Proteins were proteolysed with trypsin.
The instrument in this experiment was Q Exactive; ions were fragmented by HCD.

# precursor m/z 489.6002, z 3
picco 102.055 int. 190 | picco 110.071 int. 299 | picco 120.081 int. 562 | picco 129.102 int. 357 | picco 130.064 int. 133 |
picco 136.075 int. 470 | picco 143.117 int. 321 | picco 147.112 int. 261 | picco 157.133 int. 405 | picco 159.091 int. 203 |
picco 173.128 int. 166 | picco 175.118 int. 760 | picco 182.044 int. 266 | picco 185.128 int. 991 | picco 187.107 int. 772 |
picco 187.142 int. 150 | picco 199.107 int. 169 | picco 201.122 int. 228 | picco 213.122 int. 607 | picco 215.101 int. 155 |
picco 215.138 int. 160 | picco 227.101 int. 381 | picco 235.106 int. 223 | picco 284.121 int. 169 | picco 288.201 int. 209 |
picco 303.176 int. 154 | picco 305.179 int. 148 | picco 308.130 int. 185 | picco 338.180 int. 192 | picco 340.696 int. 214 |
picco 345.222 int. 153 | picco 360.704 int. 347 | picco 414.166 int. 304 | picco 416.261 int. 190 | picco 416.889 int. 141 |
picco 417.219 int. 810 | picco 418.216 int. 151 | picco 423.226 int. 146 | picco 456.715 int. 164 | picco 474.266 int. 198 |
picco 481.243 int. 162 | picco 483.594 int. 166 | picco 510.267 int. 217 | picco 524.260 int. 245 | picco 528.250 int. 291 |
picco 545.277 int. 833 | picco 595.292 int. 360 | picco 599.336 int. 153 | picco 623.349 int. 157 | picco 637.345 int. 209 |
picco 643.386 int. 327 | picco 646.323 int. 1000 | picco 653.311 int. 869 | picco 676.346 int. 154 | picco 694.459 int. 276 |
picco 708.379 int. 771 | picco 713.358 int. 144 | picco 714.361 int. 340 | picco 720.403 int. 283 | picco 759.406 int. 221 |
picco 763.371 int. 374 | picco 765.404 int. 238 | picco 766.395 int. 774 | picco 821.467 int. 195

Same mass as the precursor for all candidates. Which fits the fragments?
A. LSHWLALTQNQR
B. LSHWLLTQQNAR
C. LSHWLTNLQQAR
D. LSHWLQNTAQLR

A, namely LSHWLALTQNQR. Matched b and y ions stand at 12 for A, 5 for B, 5 for C and 8 for D.

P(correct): 99%
Fragment annotation: 110.071 -> immonium H, 159.091 -> immonium W, 173.128 -> a2, 175.118 -> y1, 201.122 -> b2, 303.176 -> y2, 338.180 -> b3, 417.219 -> y3, 483.594 -> precursor-H2O(3+), 524.260 -> b4, 528.250 -> y4-NH3, 545.277 -> y4, 637.345 -> b5, 646.323 -> y5, 708.379 -> b6, 759.406 -> y6, 821.467 -> b7